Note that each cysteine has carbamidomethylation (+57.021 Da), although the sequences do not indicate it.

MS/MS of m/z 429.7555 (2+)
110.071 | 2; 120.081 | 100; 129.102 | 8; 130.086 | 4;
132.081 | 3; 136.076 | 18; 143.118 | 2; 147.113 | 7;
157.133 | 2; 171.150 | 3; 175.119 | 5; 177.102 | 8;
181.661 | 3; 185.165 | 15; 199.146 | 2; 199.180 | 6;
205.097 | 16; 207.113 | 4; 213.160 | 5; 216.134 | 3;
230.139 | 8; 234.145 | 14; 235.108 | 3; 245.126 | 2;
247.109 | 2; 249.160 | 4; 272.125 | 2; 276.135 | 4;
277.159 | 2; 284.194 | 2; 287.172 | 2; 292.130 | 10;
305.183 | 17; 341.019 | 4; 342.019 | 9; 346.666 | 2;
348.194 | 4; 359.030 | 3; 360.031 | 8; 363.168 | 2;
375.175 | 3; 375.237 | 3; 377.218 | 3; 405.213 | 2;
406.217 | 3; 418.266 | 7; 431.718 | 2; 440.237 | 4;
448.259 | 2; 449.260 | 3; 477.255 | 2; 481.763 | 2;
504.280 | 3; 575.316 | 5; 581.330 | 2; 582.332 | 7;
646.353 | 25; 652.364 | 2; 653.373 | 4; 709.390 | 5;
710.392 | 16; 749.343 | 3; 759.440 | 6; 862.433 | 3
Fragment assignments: 175.12 y1; 375.24 y3; 504.28 y4; 575.32 y5; 646.35 y6; 759.44 y7; 213.16 b2; 284.19 b3; 245.13 y2-NH3; 185.17 a2
Best candidate: VLAAELSR (99%)
Modifications: none | Formula: C37H67N11O12 | Intensity explained: 16% | Bond coverage: 6 of 7 | Taxon: Mycobacterium tuberculosis | Precursor neutral mass: 857.496 Da
Likely also present: FGAYIASK, 2+, precursor 428.73. Ions: 147.11 y1; 205.10 b2; 234.15 y2; 276.14 b3; 305.18 y3; 418.27 y4; 581.33 y5; 652.36 y6; 709.39 y7

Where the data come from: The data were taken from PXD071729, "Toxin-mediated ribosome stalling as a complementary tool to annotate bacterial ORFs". This one is from Mycobacterium tuberculosis H37Rv. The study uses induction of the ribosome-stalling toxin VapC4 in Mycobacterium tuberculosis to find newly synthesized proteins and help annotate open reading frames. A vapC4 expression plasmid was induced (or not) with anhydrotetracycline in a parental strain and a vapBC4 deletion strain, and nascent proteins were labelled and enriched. Protein digestion was performed with trypsin. The spectra were recorded on Orbitrap Eclipse.